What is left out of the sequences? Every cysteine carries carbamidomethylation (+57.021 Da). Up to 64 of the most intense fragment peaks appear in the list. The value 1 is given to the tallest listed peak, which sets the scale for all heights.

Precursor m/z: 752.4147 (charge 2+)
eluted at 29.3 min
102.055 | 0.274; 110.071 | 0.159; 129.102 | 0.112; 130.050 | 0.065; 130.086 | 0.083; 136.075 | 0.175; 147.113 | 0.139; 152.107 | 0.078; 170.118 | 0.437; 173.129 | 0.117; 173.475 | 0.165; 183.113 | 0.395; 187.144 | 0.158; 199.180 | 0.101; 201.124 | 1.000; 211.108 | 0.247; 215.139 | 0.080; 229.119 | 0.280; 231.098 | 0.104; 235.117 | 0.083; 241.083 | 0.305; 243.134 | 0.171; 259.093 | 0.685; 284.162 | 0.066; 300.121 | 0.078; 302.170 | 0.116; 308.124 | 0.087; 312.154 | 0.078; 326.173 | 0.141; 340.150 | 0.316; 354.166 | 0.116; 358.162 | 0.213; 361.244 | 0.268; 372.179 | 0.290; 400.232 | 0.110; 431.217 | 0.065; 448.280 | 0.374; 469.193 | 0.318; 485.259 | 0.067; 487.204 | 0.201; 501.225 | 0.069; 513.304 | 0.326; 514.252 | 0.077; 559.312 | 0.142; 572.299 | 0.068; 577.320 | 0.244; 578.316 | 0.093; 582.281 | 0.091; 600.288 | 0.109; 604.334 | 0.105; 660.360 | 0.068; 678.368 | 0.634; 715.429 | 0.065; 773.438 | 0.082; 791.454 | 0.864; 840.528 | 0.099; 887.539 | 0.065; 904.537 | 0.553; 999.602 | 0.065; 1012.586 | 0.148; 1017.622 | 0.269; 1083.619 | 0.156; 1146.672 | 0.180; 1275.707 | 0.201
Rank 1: EVEELILTESK[+86.0368]K
Probability correct: 0.90
Lower-ranked matches: -
Formula: C66H114N14O25
Theoretical neutral mass: 1502.8080 Da
Precursor error: +4.6 ppm
Cleavages seen: 10 of 11
Protein's organism: Mus musculus
Measured neutral mass: 1502.815 Da
Peak assignments:
147.113	y(1)
361.244	y(2)
448.280	y(3)
577.320	y(4)
678.368	y(5)
791.454	y(6)
904.537	y(7)
1017.622	y(8)
1146.672	y(9)
1275.707	y(10)
229.119	b(2)
358.162	b(3)
487.204	b(4)
600.288	b(5)
129.102	y(1)-18
130.086	y(1)-17
559.312	y(4)-18
660.360	y(5)-18
773.438	y(6)-18
999.602	y(8)-18
211.108	b(2)-18
340.150	b(3)-18
469.193	b(4)-18
582.281	b(5)-18
102.055	a(1)
201.124	a(2)
187.144	internal LT-28
215.139	internal LT
231.098	internal TE
241.083	internal EE-18
243.134	internal EL
259.093	internal EE
284.162	internal SK[+86.0368]-18
302.170	internal SK[+86.0368]
354.166	internal EEL-18
372.179	internal EEL
431.217	internal ESK[+86.0368]
485.259	internal EELI

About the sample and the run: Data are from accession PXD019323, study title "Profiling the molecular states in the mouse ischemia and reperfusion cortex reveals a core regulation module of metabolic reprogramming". The sample analysed here came from Mus musculus. Protein digestion was performed with trypsin. Instrument: Q Exactive Plus; fragmentation: HCD.